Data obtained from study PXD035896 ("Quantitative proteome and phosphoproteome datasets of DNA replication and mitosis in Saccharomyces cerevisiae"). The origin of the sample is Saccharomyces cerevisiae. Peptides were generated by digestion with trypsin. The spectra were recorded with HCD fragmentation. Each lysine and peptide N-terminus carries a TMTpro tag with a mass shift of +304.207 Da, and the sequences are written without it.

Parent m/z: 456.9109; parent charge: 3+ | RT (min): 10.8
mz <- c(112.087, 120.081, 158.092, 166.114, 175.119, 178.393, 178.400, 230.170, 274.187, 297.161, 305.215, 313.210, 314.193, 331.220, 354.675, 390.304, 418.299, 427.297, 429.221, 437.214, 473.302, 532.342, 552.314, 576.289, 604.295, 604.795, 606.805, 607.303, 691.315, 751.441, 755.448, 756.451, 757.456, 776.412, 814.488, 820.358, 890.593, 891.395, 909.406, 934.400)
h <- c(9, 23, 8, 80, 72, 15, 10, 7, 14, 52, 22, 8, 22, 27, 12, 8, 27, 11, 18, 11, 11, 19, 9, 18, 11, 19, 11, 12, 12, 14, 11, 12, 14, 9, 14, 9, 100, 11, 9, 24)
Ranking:
1) LNEDFDRR [near certain]
Modified residues: only the fixed ones
Elemental formula: C52[13C]7H94N16[15N]2O19
Share of listed intensity explained: 60%
Backbone bonds with an ion: 6 of 7
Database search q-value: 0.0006
Source protein: UDP-N-acetylglucosamine pyrophosphorylase (QRI1, P43123)
Protein's organism: Saccharomyces cerevisiae
Matched peaks: 112.09 [imm R-NH3], 120.08 [imm F], 158.09 [y1-NH3], 166.11 [y2^2], 175.12 [y1], 297.16 [y4^2], 305.22 [intact tag], 313.21 [y2-H2O], 314.19 [y2-NH3], 331.22 [y2], 354.68 [y5^2], 390.30 [a1], 418.30 [b1], 429.22 [y3-NH3], 532.34 [b2], 576.29 [y4-NH3], 691.32 [y5-NH3], 776.41 [b4], 820.36 [y6-NH3], 934.40 [y7-NH3]